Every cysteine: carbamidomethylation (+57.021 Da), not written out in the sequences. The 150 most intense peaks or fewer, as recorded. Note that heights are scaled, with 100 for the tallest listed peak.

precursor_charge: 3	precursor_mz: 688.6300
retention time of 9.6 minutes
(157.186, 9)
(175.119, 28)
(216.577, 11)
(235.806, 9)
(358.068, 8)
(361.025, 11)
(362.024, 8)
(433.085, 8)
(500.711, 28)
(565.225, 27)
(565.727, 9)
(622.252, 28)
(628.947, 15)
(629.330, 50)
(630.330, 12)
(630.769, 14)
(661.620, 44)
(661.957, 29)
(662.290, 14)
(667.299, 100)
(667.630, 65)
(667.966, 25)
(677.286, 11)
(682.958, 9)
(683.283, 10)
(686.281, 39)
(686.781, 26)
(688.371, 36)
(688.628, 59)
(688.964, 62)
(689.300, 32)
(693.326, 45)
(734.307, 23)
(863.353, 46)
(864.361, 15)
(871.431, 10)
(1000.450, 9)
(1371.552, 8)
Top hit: DRDAFEEHENQPHM(+15.99)HR - fairly high
Modified residues: oxidation on M14
Chemical formula: C84H122N30O30S
Theoretical neutral mass: 2062.8664 Da
Cleavages seen: 7 of 15
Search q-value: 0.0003
Neutral mass: 2062.868 Da
Identified fragments: 175.119 y1 | 693.326 y5 | 734.307 b6 | 863.353 b7 | 500.711 b8²⁺ | 565.225 b9²⁺ | 622.252 b10²⁺ | 1371.552 b11 | 686.281 b11²⁺ | 629.330 y5-CH4SO | 871.431 y7-CH4SO | 677.286 b11-H2O²⁺ | 667.299 precursor-CH4SO³⁺ | 682.958 precursor-NH3³⁺ | 688.628 precursor³⁺ | 565.727 b9²⁺+i | 630.330 y5-CH4SO+i | 667.630 precursor-CH4SO³⁺+i | 667.966 precursor-CH4SO³⁺+2i | 686.781 b11²⁺+i | 688.964 precursor³⁺+i | 689.300 precursor³⁺+2i | 864.361 b7+i

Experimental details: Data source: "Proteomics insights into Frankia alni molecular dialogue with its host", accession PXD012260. Species of origin: Frankia alni ACN14a. Experimental condition: strain: ACN14a. Protease for the digest: trypsin. The instrument used was Q Exactive.